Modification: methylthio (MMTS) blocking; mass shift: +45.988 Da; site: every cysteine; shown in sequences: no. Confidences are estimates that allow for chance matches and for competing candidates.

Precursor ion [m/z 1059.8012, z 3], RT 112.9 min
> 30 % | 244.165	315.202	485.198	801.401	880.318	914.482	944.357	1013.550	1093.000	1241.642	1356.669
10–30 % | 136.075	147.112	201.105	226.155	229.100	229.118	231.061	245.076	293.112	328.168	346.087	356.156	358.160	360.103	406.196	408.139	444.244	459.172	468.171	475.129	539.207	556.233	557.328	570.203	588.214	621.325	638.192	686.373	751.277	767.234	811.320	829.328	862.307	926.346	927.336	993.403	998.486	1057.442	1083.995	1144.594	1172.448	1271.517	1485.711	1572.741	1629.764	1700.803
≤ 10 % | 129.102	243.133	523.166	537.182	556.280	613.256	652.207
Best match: LDDDEYELPGSNEAGSEDPMVIDELEAPK (99%)
PTMs: none | Theoretical neutral mass: 3176.3867 Da | Share of listed intensity explained: 80% | Bond coverage: 22 of 28 | Precursor neutral mass: 3176.382 Da | Order taken from the database: L1-D2, P9-E13
Marked peaks:
| m/z | ion |
|---|---|
| 129.102 | y1-H2O |
| 136.075 | imm(Y) |
| 147.112 | y1 |
| 201.105 | internal PM-CO |
| 226.155 | y2-H2O |
| 229.100 | internal PM |
| 229.118 | b2 |
| 231.061 | internal DD |
| 243.133 | internal EL |
| 244.165 | y2 |
| 245.076 | internal DE |
| 293.112 | internal EY |
| 315.202 | y3 |
| 328.168 | internal PMV |
| 346.087 | internal DDD |
| 356.156 | internal PGSN |
| 358.160 | internal IDE |
| 360.103 | internal DDE |
| 406.196 | internal YEL |
| 408.139 | internal DEY |
| 444.244 | y4 |
| 459.172 | b4 |
| 475.129 | internal DDDE |
| 485.198 | internal PGSNE |
| 523.166 | internal DDEY |
| 537.182 | internal DEYE |
| 556.233 | internal PGSNEA |
| 556.280 | internal PMVID |
| 557.328 | y5 |
| 570.203 | b5-H2O |
| 588.214 | b5 |
| 621.325 | y11 2+ |
| 686.373 | y6 |
| 751.277 | b6 |
| 801.401 | y7 |
| 862.307 | b7-H2O |
| 880.318 | b7 |
| 914.482 | y8 |
| 993.403 | b8 |
| 1013.550 | y9 |
| 1083.995 | y21-H2O 2+ |
| 1093.000 | y21 2+ |
| 1144.594 | y10 |
| 1241.642 | y11 |
| 1356.669 | y12 |
| 1485.711 | y13 |
| 1572.741 | y14 |
| 1629.764 | y15 |
| 1700.803 | y16 |

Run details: Organism: Marchantia polymorpha. The enzyme used for digestion was trypsin. Measured on Orbitrap Exploris 480 (HCD).